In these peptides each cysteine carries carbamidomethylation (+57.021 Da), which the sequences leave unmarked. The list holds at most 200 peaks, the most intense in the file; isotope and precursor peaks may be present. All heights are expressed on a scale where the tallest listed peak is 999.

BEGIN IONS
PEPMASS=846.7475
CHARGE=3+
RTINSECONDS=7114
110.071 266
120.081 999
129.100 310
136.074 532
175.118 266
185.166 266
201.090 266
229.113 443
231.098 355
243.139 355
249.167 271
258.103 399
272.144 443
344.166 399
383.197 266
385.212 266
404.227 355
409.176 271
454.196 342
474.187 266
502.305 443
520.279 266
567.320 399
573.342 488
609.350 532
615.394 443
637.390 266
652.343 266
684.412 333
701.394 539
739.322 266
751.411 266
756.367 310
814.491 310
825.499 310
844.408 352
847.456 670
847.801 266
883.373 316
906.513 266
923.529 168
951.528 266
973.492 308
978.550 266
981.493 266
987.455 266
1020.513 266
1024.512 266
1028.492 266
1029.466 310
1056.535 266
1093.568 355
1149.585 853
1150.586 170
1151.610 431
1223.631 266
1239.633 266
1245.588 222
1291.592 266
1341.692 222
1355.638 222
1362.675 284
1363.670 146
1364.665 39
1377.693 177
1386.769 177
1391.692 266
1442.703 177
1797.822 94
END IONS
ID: APNDFNLQEFNVGDYIQAVLDR
Reliability: 90%
Chemical formula: C113H168N30O37
Error: +0.8 ppm
Matched intensity: 27%
Backbone bonds with an ion: 8 of 21
Annotation:
175.12  y1
502.31  y4
573.34  y5
701.39  y6
814.49  y7
1149.59  y10
1362.68  y12
1029.47  b9
385.21  y3-H2O
243.14  y4-NH3++
120.08  F immonium
136.07  Y immonium
1150.59  y10 M+1
1363.67  y12 M+1
1364.67  y12 M+2

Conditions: The sample was obtained from Cyprinus carpio. Recorded for this sample: material: skin mucus; treatment: Ichthyophthirius multifiliis exposure by cohabitation; time: 9 days post-exposure; group: exposed 9 days. Proteolysis: trypsin. The data come from TripleTOF 5600.